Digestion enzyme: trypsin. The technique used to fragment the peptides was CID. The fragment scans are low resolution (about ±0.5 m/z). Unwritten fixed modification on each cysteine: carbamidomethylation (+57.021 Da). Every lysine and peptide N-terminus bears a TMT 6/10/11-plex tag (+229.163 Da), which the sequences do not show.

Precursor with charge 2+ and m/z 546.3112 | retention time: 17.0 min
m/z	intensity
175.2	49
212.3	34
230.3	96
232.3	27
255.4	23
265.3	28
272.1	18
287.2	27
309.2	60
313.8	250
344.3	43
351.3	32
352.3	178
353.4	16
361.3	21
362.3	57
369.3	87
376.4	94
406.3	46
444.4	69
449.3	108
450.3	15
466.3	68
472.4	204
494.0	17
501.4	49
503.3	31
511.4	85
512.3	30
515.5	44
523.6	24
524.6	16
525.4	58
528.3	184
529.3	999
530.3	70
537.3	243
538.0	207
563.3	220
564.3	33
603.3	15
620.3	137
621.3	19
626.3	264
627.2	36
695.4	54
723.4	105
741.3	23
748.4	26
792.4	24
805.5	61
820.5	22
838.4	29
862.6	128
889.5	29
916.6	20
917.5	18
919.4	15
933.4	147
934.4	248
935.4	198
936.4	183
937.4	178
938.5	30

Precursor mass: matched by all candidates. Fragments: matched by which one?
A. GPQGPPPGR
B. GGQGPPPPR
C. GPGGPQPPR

GGQGPPPPR, option B.

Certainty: confident, 99%
Peak annotations: y1+ 175.2 | y2+ 272.1 | b1+ 287.2 | b2+ 344.3 | y3-H2O+ 351.3 | y3-NH3+ 352.3 | y3-NH3+ 13C 353.4 | y3+ 369.3 | a3+ 444.4 | y4-NH3+ 449.3 | y4-NH3+ 13C 450.3 | y4+ 466.3 | b3+ 472.4 | b4+ 529.3 | b4+ 13C 530.3 | parent-H2O++ 537.3 | y5+ 563.3 | y5+ 13C 564.3 | y6-NH3+ 603.3 | y6+ 620.3 | y6+ 13C 621.3 | b5+ 626.3 | b5+ 13C 627.2 | a6+ 695.4 | b6+ 723.4 | y7+ 748.4 | y8+ 805.5 | b7+ 820.5